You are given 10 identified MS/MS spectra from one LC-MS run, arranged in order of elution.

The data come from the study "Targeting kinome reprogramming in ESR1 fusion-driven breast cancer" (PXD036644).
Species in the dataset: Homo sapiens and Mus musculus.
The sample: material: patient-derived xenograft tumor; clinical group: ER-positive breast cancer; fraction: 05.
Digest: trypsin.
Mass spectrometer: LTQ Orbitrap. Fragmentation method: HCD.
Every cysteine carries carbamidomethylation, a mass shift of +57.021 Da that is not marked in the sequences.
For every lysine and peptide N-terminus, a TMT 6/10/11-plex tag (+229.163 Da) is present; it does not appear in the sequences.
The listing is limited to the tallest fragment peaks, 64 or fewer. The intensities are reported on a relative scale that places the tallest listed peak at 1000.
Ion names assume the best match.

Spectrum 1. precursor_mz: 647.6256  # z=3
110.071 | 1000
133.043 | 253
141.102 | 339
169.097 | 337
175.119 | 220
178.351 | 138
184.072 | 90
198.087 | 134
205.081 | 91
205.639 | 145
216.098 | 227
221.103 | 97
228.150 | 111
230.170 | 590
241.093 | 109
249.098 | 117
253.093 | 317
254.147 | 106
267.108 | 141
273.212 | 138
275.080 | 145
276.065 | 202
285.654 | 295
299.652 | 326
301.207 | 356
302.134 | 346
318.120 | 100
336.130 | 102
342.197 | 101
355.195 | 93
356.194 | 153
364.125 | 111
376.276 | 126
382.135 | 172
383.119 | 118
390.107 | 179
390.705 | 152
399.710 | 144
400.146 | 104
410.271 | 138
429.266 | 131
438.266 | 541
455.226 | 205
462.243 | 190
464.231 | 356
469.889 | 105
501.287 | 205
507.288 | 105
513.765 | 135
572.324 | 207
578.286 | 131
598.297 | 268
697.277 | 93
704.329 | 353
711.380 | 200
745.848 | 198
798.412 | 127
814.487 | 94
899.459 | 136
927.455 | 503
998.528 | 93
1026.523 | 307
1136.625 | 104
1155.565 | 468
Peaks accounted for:
110.071: immonium H
230.170: whole tag
438.266: b2
927.455: b6
1155.565: b8
301.207: b1
464.231: b6++
704.329: b10++
302.134: y3
141.102: int(PA-CO)
169.097: int(PA)
299.652: b3++
253.093: int(HD)
1026.523: b7
598.297: b3
133.043: immonium C(cam)
455.226: b6-H2O++
711.380: b4
745.848: b11-H2O++
382.135: int(EHD)
356.194: b4++
390.705: b5-H2O++
399.710: b5++
267.108: int(EH)
410.271: a2
273.212: a1
899.459: a6
513.765: b7++
578.286: b8++
798.412: b5
249.098: int(EH-H2O)
364.125: int(EHD-H2O)
998.528: a7
205.081: y2
Ranking: {"AHCLSEVEHDTMPAD": "99%"}
Mods: only the fixed ones
Share of listed intensity explained: 69%
Cleavages seen: 11 of 14
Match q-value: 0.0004
Protein: Albumin (Alb, P07724)
Position in protein: 311-325
Organism: Mus musculus
Peptide ends: one end was not made by the enzyme

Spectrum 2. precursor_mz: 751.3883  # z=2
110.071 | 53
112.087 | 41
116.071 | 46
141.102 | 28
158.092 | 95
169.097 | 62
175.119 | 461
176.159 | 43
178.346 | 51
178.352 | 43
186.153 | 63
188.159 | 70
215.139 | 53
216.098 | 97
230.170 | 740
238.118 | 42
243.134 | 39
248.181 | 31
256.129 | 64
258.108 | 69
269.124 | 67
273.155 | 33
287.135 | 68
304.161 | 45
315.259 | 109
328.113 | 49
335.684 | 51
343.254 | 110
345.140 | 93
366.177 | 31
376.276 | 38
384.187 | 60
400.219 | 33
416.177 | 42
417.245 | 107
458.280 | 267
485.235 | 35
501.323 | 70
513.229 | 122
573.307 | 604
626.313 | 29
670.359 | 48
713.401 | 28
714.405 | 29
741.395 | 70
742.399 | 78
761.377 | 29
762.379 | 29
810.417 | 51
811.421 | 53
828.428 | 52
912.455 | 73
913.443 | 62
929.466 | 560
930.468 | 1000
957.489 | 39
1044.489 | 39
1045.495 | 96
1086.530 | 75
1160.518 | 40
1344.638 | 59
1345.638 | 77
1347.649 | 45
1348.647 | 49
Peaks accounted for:
230.170: whole tag
573.307: b3
929.466: y8
175.119: y1
458.280: b2
513.229: int(PASQE)
343.254: b1
315.259: a1
417.245: y3
216.098: int(SQ)
158.092: y1-NH3
345.140: int(SQE)
741.395: b5
258.108: int(QE)
287.135: y2-NH3
256.129: int(PAS)
169.097: int(PA)
384.187: int(PASQ)
215.139: int(EI-CO)
811.421: b6-H2O M+1
828.428: b6
810.417: b6-H2O
328.113: int(DDP)
670.359: b4
304.161: y2
238.118: int(PAS-H2O)
416.177: int(ASQE)
112.087: immonium R-NH3
243.134: int(EI)
1044.489: y9
400.219: y3-NH3
626.313: int(PASQEI)
761.377: y6
713.401: a5
141.102: int(PA-CO)
Ranking: {"LDDPASQEIER": "99%"}
Mods: only the fixed ones
Share of listed intensity explained: 64%
Cleavages seen: 9 of 10
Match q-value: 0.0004
Protein: Aconitate hydratase, mitochondrial (ACO2, Q99798)
Position in protein: 74-84
Organism: Homo sapiens
Peptide ends: one end was not made by the enzyme

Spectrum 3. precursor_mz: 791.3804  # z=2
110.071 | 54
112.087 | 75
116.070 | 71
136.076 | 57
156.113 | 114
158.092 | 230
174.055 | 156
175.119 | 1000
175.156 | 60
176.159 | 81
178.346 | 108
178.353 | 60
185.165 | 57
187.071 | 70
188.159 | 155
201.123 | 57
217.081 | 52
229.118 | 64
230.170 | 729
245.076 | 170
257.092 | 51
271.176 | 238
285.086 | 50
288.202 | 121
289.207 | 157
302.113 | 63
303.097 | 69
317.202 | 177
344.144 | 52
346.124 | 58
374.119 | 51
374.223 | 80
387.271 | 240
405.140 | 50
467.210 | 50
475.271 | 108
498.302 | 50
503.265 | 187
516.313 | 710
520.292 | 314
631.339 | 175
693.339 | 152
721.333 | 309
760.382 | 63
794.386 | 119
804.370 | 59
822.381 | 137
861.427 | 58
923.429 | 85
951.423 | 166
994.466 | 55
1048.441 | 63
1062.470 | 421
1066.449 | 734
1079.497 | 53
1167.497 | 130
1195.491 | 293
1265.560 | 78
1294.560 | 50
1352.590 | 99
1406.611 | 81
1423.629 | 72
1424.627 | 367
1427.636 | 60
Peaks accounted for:
175.119: y1
1066.449: b7
230.170: whole tag
516.313: y4
1062.470: y8-NH3
721.333: b4
1195.491: b8
387.271: y3
271.176: y2-NH3
158.092: y1-NH3
503.265: b3
317.202: b1
631.339: y5
245.076: int(ED)
951.423: b6
289.207: a1
693.339: a4
822.381: b5
1167.497: a8
288.202: y2
794.386: a5
475.271: a3
923.429: a6
374.223: b2
1265.560: y10
112.087: immonium R-NH3
187.071: int(GE)
229.118: int(EV)
1048.441: b7-H2O
760.382: y6
804.370: b5-H2O
861.427: y7
346.124: int(TED)
201.123: int(EV-CO)
1079.497: y8
217.081: int(ED-CO)
344.144: int(DEV)
374.119: int(EDE)
1294.560: b9
405.140: int(GEW(+31.99))
498.302: y4-H2O
Ranking: {"SGEW(+31.99)TEDEVLR": "90%"}
Mods: dioxidation on W4
Share of listed intensity explained: 77%
Cleavages seen: 10 of 10
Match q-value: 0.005
Protein: Calcyphosin (CAPS, Q13938)
Position in protein: 218-228
Organism: Homo sapiens

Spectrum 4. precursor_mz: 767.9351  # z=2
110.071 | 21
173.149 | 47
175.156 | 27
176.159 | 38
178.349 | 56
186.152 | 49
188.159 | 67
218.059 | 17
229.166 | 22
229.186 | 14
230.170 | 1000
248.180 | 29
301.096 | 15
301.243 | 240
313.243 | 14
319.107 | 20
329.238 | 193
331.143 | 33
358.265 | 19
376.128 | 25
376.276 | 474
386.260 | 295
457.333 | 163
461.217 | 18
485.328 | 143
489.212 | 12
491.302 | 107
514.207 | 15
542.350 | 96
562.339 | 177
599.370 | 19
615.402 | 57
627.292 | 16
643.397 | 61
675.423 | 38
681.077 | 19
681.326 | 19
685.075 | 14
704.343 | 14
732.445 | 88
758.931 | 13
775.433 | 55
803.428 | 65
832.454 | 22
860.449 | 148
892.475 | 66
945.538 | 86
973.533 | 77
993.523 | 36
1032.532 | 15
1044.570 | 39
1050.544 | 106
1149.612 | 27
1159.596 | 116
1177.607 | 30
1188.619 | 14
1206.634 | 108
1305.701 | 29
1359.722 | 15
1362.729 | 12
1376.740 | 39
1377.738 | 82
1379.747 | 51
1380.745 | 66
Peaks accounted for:
230.170: whole tag
376.276: y1
386.260: b2
301.243: a1
329.238: b1
562.339: y3
457.333: a3
860.449: b7
485.328: b3
1159.596: b10
1206.634: y10
491.302: y2
1050.544: y8
542.350: b4
732.445: y5
945.538: a8
973.533: b8
892.475: y6
803.428: b6
643.397: b5
615.402: a5
775.433: a6
1044.570: b9
675.423: y4
993.523: y7
331.143: int(CGI)
1149.612: y9
376.128: int(GTCG)
832.454: a7
319.107: int(GTC)
358.265: a2
218.059: int(CG)
301.096: int(GTC-H2O)
1032.532: y8-H2O
1188.619: y10-H2O
758.931: precursor-H2O++
Ranking: {"VGVGTCGIADK": "99%"}
Mods: only the fixed ones
Share of listed intensity explained: 83%
Cleavages seen: 10 of 10
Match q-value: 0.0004

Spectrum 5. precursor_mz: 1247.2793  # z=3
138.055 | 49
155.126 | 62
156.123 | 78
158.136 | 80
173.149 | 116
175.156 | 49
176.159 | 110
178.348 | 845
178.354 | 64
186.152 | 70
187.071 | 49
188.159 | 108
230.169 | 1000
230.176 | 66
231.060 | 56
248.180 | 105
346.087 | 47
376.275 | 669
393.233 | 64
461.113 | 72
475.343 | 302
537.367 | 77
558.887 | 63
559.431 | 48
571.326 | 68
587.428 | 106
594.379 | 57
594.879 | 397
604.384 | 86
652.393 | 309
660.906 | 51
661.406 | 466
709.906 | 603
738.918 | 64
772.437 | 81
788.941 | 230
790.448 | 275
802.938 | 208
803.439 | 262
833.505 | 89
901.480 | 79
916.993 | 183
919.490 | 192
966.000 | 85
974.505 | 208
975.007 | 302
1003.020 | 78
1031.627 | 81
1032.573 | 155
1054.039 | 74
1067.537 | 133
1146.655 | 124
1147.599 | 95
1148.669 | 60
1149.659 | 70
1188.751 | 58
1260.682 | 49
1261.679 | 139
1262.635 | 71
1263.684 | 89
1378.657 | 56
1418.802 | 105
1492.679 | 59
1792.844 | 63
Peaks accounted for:
230.169: whole tag
376.275: y1
709.906: b6++
661.406: y4
594.879: b4++
652.393: b5++
475.343: y2
975.007: b11++ M+1
790.448: y5
803.439: b8++ M+1
802.938: b8++
974.505: b11++
919.490: y6
916.993: b10++
1032.573: y7
1067.537: b13++
587.428: b1
1418.802: b6
1147.599: y8
604.384: y3
966.000: b11-NH3++
772.437: y5-H2O
901.480: y6-H2O
1003.020: b12++
537.367: b3++
461.113: int(DDDD)
1262.635: y9
1492.679: y11
1188.751: b4
231.060: int(DD)
187.071: int(GE)
559.431: a1
346.087: int(DDD)
Ranking: {"KKEDDDGEIDDGEIDDDDLEEGEVK as its M+1 isotope": "99%"}
Mods: only the fixed ones
Share of listed intensity explained: 68%
Cleavages seen: 20 of 24
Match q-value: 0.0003

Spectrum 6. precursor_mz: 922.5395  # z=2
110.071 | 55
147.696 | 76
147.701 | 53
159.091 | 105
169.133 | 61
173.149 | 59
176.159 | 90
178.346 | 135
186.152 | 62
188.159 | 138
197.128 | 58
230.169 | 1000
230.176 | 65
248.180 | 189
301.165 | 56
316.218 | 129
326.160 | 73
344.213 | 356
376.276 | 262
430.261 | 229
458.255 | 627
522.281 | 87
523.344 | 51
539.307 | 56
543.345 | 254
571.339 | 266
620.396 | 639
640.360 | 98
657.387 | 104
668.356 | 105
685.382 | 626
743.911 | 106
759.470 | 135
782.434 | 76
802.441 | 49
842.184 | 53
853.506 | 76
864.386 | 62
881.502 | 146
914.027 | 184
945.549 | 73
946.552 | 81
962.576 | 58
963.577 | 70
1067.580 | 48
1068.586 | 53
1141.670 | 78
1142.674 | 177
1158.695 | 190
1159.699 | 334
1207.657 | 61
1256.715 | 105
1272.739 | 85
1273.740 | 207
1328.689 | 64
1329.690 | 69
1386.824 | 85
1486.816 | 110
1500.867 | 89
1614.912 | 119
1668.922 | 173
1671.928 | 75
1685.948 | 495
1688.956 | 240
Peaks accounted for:
230.169: whole tag
620.396: y3
458.255: b2
685.382: b4
344.213: b1
1159.699: y7 M+1
571.339: b3
376.276: y1
543.345: a3
430.261: a2
1273.740: y8 M+1
1158.695: y7
1142.674: y7-NH3 M+1
881.502: b6
759.470: y4-NH3
316.218: a1
668.356: b4-NH3
159.091: immonium W
657.387: a4
1272.739: y8
946.552: y5-NH3 M+1
1141.670: y7-NH3
853.506: a6
782.434: b5
945.549: y5-NH3
963.577: y5 M+1
169.133: int(PV-CO)
962.576: y5
197.128: int(PV)
539.307: int(PVWR)
1068.586: b7 M+1
523.344: y2
1067.580: b7
Ranking: {"NNLNPVWRPFK as its M+1 isotope": "99%"}
Mods: only the fixed ones
Share of listed intensity explained: 67%
Cleavages seen: 10 of 10
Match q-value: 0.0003
Protein: Copine-3 (CPNE3, O75131)
Position in protein: 185-195
Organism: Homo sapiens

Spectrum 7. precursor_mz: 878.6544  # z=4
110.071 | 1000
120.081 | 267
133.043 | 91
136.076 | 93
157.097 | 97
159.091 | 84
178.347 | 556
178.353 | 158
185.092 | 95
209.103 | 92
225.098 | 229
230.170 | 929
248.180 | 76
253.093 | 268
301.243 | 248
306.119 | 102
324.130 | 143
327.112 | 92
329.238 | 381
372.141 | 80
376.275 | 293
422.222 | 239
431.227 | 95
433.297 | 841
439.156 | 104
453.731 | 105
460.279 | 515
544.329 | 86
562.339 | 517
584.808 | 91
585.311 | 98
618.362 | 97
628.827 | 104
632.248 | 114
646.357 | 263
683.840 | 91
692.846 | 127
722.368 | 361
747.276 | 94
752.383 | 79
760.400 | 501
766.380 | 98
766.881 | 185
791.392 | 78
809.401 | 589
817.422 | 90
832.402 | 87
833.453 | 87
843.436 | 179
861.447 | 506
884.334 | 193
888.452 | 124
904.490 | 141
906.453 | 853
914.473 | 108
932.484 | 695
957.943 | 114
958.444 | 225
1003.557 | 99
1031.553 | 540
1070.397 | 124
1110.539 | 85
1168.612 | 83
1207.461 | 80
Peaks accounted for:
110.071: immonium H
230.170: whole tag
906.453: y6
433.297: y2
932.484: b6
809.401: y5
1031.553: b7
562.339: y3
460.279: b2
861.447: b5
760.400: b4
329.238: b1
722.368: y4
376.275: y1
253.093: int(HD)
120.081: immonium F
646.357: b3
301.243: a1
225.098: int(HS)
958.444: b14++ M+1
766.881: b11++ M+1
843.436: b5-H2O
324.130: int(DHA)
904.490: a6
692.846: b10++
957.943: b14++
914.473: b6-H2O
453.731: y6++
439.156: int(DHAD)
1003.557: a7
766.380: b11++
585.311: b8++ M+1
157.097: int(PS-CO)
618.362: a3
185.092: int(PS)
136.076: immonium Y
209.103: int(HA)
584.808: b8++
133.043: immonium C(cam)
683.840: b10-H2O++
833.453: a5
544.329: y3-H2O
1110.539: y8
159.091: immonium W
1168.612: b8
791.392: y5-H2O
Ranking: {"VMWNTAVHSEFMHDHADYGFPSCEGK as its M+1 isotope": "99%"}
Mods: only the fixed ones
Share of listed intensity explained: 84%
Cleavages seen: 18 of 25
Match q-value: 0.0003
Protein: Glutathione reductase, mitochondrial (GSR, P00390)
Position in protein: 112-137
Organism: Homo sapiens

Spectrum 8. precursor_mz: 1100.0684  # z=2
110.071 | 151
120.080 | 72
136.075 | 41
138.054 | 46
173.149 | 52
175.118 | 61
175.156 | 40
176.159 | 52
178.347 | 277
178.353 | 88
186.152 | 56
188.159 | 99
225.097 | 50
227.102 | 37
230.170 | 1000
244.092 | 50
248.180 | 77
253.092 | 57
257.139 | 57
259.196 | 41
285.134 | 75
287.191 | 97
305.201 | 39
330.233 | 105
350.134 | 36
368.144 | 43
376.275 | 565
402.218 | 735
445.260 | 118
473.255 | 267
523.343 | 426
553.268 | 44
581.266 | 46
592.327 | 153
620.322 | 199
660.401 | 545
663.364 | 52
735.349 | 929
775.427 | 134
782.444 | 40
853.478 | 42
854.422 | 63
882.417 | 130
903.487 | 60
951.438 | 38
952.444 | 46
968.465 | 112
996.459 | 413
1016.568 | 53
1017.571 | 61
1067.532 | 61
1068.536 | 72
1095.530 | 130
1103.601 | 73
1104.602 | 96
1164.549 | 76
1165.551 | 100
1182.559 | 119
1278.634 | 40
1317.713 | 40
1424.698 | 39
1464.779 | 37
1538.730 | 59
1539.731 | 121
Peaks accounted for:
230.170: whole tag
735.349: b5
402.218: b2
376.275: y1
660.401: y3
523.343: y2
996.459: b7
473.255: b3
620.322: b4
592.327: a4
110.071: immonium H
775.427: y4
882.417: b6
1095.530: b8
1539.731: b12 M+1
1182.559: b9
445.260: a3
968.465: a7
1165.551: b9-H2O M+1
287.191: b1
1104.602: y7 M+1
1164.549: b9-H2O
285.134: int(HF)
1103.601: y7
120.080: immonium F
1068.536: a8 M+1
854.422: a6
1017.571: y6 M+1
1067.532: a8
903.487: y5
1538.730: b12
257.139: int(HF-CO)
253.092: int(DH)
1016.568: y6
225.097: int(DH-CO)
244.092: int(QD)
259.196: a1
Ranking: {"GDAFDFNVSLQDHFK as its M+1 isotope": "99%"}
Mods: only the fixed ones
Share of listed intensity explained: 82%
Cleavages seen: 14 of 14
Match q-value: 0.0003

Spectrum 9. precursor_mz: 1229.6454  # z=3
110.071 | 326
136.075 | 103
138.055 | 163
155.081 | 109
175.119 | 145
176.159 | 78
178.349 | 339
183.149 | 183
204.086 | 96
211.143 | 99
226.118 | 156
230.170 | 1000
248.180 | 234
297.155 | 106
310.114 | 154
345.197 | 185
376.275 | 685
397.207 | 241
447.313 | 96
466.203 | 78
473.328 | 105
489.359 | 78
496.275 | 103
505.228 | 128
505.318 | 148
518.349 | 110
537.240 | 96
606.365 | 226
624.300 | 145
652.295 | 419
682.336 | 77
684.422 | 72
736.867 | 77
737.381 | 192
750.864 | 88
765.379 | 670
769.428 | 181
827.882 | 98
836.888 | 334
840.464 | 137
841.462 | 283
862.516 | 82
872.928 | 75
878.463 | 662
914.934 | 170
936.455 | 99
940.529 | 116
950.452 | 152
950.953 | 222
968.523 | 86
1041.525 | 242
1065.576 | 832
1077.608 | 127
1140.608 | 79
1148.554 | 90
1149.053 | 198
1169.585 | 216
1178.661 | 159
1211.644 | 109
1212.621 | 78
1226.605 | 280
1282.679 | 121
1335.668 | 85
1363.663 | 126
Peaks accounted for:
230.170: whole tag
1065.576: y8
376.275: y1
765.379: b4
878.463: b5
652.295: b3
836.888: b12++
110.071: immonium H
841.462: y5 M+1
1226.605: b8
1041.525: b6
397.207: int(PIAD)
606.365: y3
950.953: b15++ M+1
1169.585: b7
1149.053: b19++ M+1
737.381: a4
345.197: b1
183.149: int(PI-CO)
769.428: y4
914.934: b14++
1178.661: y9
226.118: int(GAP)
310.114: int(HGD)
950.452: b15++
505.318: y2
624.300: a3
840.464: y5
505.228: b2
1363.663: b9
155.081: int(PG)
297.155: int(PGAA)
496.275: int(PIADV)
136.075: immonium Y
211.143: int(PI)
827.882: b12-H2O++
1148.554: b19++
750.864: b10++
968.523: y7
1335.668: a9
682.336: b9++
Ranking: {"DCFIIYQGHHGDVGAPIADVILPGAAYTEK as its M+1 isotope": "99%"}
Mods: only the fixed ones
Share of listed intensity explained: 79%
Cleavages seen: 22 of 29
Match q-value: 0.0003
Protein: NADH-ubiquinone oxidoreductase 75 kDa subunit, mitochondrial (NDUFS1, P28331)
Position in protein: 563-592
Organism: Homo sapiens

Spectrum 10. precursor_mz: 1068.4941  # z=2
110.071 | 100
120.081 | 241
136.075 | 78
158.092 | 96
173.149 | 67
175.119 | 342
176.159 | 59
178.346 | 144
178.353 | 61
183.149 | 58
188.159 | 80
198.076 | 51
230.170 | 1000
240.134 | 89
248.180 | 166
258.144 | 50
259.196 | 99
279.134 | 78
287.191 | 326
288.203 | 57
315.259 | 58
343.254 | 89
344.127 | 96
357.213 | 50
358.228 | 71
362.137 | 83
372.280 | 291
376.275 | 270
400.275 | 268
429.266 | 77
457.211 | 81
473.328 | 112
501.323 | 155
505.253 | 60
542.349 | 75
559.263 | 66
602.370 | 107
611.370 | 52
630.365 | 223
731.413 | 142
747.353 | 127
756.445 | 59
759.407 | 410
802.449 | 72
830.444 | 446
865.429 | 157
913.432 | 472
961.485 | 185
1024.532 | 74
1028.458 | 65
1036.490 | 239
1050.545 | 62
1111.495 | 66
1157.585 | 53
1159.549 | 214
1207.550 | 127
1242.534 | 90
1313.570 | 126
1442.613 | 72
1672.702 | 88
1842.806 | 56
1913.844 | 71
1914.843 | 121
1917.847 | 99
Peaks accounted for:
230.170: whole tag
913.432: y7
830.444: b6
759.407: b5
175.119: y1
287.191: b1
372.280: a2
400.275: b2
120.081: immonium F
1036.490: precursor-CH4SO++
630.365: b4
1159.549: b9-CH4SO
961.485: b7
501.323: b3
731.413: a5
1313.570: y11-CH4SO
473.328: a3
602.370: a4
259.196: a1
158.092: y1-NH3
1242.534: y10-CH4SO
1672.702: y14-CH4SO
802.449: a6
1442.613: y12-CH4SO
1111.495: y9-CH4SO
1028.458: y8
505.253: y4
Ranking: {"GITEEAMM(+15.99)DFFNAQMR": "95%"}
Mods: oxidation on M8
Share of listed intensity explained: 65%
Cleavages seen: 11 of 15
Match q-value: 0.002
Peptide ends: one end was not made by the enzyme